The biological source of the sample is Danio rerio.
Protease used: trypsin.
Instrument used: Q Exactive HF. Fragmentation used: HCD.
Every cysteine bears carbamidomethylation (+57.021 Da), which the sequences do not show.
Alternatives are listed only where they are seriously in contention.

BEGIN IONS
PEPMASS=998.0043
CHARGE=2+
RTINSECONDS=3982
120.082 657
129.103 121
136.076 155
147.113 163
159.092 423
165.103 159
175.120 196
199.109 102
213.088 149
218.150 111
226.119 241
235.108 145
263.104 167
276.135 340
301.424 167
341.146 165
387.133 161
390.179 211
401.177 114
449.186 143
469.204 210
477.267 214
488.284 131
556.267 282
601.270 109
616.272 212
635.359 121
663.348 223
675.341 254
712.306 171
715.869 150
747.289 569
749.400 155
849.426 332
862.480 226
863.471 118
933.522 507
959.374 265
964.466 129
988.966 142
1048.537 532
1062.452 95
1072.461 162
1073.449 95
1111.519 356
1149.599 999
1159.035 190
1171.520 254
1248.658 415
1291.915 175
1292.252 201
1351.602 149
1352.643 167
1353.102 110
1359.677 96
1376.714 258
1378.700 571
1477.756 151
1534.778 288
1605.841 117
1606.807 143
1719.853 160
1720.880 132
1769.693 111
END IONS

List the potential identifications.
FQNAGTQVTN(deam)ALNFAIER
Match confidence: very strong, 99%
Other contenders: n/a

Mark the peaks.
F immonium (120.082) | y1 (175.120) | b2 (276.135) | b3 (390.179) | y4 (488.284) | b6-H2O (601.270) | y5 (635.359) | y6 (749.400) | y7 (862.480) | y8 (933.522) | y9 (1048.537) | y10 (1149.599) | y11 (1248.658) | y12-NH3 (1359.677) | y12 (1376.714) | y13 (1477.756) | y14 (1534.778) | y15 (1605.841) | y16 (1719.853)

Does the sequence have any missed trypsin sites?
No.

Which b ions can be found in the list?
b2 and b3.